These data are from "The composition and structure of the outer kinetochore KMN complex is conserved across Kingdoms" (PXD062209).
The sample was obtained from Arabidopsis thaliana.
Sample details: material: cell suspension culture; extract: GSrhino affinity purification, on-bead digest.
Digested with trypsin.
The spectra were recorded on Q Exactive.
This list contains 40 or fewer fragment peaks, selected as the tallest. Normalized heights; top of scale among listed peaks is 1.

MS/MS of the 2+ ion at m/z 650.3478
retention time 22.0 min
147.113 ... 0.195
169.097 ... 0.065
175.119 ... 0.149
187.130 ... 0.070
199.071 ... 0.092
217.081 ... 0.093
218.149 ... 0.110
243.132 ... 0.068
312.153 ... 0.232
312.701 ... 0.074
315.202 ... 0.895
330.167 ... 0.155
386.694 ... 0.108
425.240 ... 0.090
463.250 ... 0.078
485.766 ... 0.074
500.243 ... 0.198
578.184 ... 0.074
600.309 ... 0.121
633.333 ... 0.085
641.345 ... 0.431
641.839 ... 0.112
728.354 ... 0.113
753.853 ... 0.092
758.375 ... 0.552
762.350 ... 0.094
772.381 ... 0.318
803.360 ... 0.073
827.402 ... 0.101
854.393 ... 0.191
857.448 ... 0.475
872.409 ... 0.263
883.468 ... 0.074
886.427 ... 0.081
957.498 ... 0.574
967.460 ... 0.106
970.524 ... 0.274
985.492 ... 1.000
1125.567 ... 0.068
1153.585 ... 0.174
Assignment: ESILVSAHTSAGK [almost certain]
Modifications: none
Error: -1.5 ppm
Intensity explained: 38%
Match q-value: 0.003
Order not fixed by the main ion series: E1-S2, S6-A7, T9-G12
Assignments: 147.113 y1, 463.250 y5, 600.309 y6, 758.375 y8, 857.448 y9, 970.524 y10, 485.766 y10++, 217.081 b2, 330.167 b3, 1153.585 b12, 199.071 b2-H2O, 312.153 b3-H2O, 425.240 b4-H2O, 641.345 parent-H2O++, 641.839 parent-NH3++